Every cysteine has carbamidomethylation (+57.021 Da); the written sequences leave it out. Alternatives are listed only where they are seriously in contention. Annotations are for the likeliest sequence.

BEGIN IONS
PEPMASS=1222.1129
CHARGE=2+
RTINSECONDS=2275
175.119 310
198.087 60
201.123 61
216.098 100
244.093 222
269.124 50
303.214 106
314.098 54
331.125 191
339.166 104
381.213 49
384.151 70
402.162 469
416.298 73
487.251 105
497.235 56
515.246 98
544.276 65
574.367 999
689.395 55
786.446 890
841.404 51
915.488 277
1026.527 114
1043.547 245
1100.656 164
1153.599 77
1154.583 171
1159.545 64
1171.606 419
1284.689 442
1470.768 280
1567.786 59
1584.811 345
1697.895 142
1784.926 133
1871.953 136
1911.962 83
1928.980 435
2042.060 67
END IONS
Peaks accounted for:
175.119,y(1)
303.214,y(2)
416.298,y(3)
574.367,y(5)
689.395,y(6)
786.446,y(7)
915.488,y(8)
1043.547,y(9)
1171.606,y(10)
1284.689,y(11)
1470.768,y(12)
1584.811,y(13)
1697.895,y(14)
1784.926,y(15)
1871.953,y(16)
1928.980,y(17)
2042.060,y(18)
402.162,b(4)
515.246,b(5)
1159.545,b(11)
1026.527,y(9)-17
1153.599,y(10)-18
1154.583,y(10)-17
1567.786,y(13)-17
1911.962,y(17)-17
269.124,b(3)-18
384.151,b(4)-18
497.235,b(5)-18
841.404,b(9)-18
487.251,a(5)
198.087,int SQ-18
201.123,int SL
216.098,int SQ
244.093,int QD
331.125,int SQD
Best candidate: ASQDIGSSLNWLQQEPDGTIKR [confident, 99%]
Formula: C104H167N31O37
Calculated mass: 2442.2139 Da
Mass error: -1.1 ppm
Share of listed intensity explained: 94%

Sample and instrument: Protein digestion was performed with trypsin. Instrument = Q Exactive.